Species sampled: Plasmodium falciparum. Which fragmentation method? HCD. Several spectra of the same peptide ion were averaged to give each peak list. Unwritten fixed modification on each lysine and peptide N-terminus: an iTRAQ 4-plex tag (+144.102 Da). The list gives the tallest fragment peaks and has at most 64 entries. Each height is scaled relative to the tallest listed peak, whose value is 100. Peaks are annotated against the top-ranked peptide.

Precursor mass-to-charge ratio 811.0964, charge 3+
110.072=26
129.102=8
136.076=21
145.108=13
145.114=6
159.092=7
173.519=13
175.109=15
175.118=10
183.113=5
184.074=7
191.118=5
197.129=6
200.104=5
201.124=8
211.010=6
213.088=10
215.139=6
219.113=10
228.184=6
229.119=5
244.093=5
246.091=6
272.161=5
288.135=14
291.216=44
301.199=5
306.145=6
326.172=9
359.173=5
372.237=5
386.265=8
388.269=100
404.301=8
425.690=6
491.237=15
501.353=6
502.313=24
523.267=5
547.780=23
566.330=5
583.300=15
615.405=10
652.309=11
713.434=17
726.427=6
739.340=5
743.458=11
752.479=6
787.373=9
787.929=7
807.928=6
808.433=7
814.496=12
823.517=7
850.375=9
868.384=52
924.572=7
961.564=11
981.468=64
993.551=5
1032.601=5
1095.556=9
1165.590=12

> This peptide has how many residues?
The peptide is 19 residues long.

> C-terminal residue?
Lysine, i.e. K.

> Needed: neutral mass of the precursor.
The neutral mass is 2430.267 Da, from (m/z − 1.00728) × 3.

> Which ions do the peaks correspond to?
136.076 [Y immonium], 145.108 [cleaved tag], 191.118 [int(AF-CO)], 200.104 [int(AQ)], 219.113 [int(AF)], 244.093 [int(NE)], 288.135 [int(AFS-H2O)], 291.216 [y1], 306.145 [int(AFS)], 388.269 [y2], 502.313 [y3], 523.267 [b3], 652.309 [b4], 726.427 [y5-NH3], 739.340 [b5], 743.458 [y5], 814.496 [y6], 850.375 [b6-H2O], 868.384 [b6], 961.564 [y7], 981.468 [b7], 1032.601 [y8], 1165.590 [b9]

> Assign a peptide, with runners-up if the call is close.
#1 YTNESELIAFSAFAQINPK (high, 99%)